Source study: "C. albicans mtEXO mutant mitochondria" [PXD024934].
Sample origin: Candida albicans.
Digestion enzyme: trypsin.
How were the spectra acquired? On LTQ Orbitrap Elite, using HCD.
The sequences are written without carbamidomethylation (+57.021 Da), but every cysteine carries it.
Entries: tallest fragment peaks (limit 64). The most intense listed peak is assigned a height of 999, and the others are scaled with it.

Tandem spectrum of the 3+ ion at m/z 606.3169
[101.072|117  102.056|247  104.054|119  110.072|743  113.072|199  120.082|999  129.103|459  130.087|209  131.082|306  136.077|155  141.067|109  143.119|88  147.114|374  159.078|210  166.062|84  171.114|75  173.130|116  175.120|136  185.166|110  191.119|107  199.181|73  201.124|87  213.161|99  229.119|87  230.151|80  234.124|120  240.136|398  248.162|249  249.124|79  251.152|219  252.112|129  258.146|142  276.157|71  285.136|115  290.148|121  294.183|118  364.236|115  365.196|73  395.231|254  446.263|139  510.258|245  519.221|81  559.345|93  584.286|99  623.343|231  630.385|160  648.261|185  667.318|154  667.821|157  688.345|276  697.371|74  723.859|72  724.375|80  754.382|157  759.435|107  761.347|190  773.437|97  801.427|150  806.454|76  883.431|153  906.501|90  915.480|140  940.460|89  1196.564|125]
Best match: GTVLLHNAQEMLDFTK (99%)
Share of listed intensity explained: 68%
Cleavages seen: 13 of 15
Measured neutral mass: 1815.929 Da
Order taken from the database: G1-T2, N7-A8
Explained peaks: 120.08: immonium F | 110.07: immonium H | 129.10: y(1)-18 | 240.14: b(3)-18 | 147.11: y(1) | 131.08: a(2) | 395.23: y(3) | 248.16: y(2) | 102.06: immonium E | 510.26: y(4) | 623.34: y(5) | 251.15: int LH | 159.08: b(2) | 130.09: y(1)-17 | 667.82: y(11)^2 iso1 | 754.38: y(6) | 667.32: y(11)^2 | 883.43: y(7) | 258.15: b(3) | 252.11: int HN | 1196.56: y(10) | 104.05: immonium M | 101.07: immonium Q | 173.13: int TV-28 | 364.24: int LLH | 185.17: int VL-28 | 141.07: b(2)-18 | 213.16: int VL | 229.12: int LD | 201.12: int TV | 230.15: a(3) | 249.12: int FT | 806.45: b(8) | 365.20: int LHN | 723.86: y(12)^2
Likely interfering peptide: FHVEALNELLENDDR [z=3] - 175.12: y(1) | 285.14: b(2) | 290.15: y(2) | 519.22: y(4) | 584.29: b(5) | 648.26: y(5) | 697.37: b(6) | 761.35: y(6) | 940.46: b(8)